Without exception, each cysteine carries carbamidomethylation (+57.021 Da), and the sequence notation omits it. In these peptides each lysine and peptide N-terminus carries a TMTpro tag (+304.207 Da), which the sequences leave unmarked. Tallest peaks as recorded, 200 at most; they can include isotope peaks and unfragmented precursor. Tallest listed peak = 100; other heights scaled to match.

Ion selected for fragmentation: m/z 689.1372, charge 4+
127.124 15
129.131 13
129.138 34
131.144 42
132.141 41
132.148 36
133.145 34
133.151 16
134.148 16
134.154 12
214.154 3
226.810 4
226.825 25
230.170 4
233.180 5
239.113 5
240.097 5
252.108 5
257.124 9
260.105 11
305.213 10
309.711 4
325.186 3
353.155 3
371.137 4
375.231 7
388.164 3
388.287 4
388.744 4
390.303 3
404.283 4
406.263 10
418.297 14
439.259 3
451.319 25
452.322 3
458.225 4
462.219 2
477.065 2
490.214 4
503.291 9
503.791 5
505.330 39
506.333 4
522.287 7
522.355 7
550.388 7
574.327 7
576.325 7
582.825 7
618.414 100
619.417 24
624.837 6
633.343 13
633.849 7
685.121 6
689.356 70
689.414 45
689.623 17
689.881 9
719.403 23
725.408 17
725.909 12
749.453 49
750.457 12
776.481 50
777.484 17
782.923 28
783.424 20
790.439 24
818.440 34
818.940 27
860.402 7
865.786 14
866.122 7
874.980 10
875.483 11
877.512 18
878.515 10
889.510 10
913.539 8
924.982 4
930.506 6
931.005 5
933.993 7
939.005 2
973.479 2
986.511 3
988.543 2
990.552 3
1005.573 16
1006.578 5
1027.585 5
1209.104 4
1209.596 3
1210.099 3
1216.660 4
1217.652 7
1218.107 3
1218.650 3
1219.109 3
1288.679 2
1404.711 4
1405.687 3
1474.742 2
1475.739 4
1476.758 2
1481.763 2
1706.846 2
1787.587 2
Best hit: TVLMQQIAN(deam)AITHNHPEVK
Assignment confidence: 99%
Calculated mass: 2752.5191 Da
Mass error: +0.2 ppm
Matched intensity: 68%
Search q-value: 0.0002
Protein: Transcription termination factor Rho (rho, Q6MRL2)
Location: 346-364
Protein's organism: Bdellovibrio bacteriovorus
Neutral mass: 2752.520 Da
Ions assigned: 618.414 = b3 | 776.481 = y4 | 749.453 = b4 | 131.144 = tag reporter | 132.141 = tag reporter | 505.330 = b2 | 132.148 = tag reporter | 129.138 = tag reporter | 818.440 = y12++ | 133.145 = tag reporter | 782.923 = y11++ | 818.940 = y12++ isotope | 451.319 = y1 | 619.417 = b3 isotope | 783.424 = y11++ isotope | 877.512 = b5 | 777.484 = y4 isotope | 725.408 = y10++ | 1005.573 = b6 | 133.151 = tag reporter | 134.148 = tag reporter | 127.124 = tag reporter | 633.343 = y8++ | 129.131 = tag reporter | 134.154 = tag reporter | 725.909 = y10++ isotope | 750.457 = b4 isotope | 875.483 = y13++ isotope | 260.105 = internal MQ | 874.980 = y13++ | 305.213 = cleaved tag | 406.263 = b1 | 878.515 = b5 isotope | 257.124 = internal QQ | 913.539 = y5 | 582.825 = y7++ | 550.388 = y2 | 633.849 = y8++ isotope | 522.287 = y11+++ | 930.506 = y14-NH3++ | 624.837 = y8-NH3++ | 239.113 = internal TH | 252.108 = internal HN | 1027.585 = y6 | 1006.578 = b6 isotope | 931.005 = y14-NH3++ isotope | 506.333 = b2 isotope | 490.214 = internal THNH | 388.744 = y4++ | 388.164 = internal MQQ | 452.322 = y1 isotope | 353.155 = internal THN | 939.005 = y14++ | 988.543 = b6-NH3

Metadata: Cleavage enzyme: trypsin. Data acquired on Orbitrap Fusion Lumos.